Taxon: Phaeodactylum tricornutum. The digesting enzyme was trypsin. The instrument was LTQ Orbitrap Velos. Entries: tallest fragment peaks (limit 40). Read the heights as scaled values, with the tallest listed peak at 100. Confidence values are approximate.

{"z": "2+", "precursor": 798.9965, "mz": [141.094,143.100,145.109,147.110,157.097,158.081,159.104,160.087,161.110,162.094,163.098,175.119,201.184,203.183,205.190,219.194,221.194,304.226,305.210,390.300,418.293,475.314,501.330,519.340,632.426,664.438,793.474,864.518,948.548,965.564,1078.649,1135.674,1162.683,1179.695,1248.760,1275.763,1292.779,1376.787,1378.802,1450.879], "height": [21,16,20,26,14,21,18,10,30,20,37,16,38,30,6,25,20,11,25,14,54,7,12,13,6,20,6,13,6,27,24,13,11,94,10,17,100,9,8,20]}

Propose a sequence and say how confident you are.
{"(itraq8)-ITITAEK(itraq8)GR": 0.99}

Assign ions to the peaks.
1179.695: y8+, 418.293: b1+, 965.564: y6+, 305.210: whole tag, 1078.649: y7+, 664.438: y3+, 175.119: y1+, 390.300: a1+, 519.340: b2+, 864.518: y5+, 501.330: b2-H2O+, 793.474: y4+, 632.426: b3+

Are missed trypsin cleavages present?
1 altogether: after K7.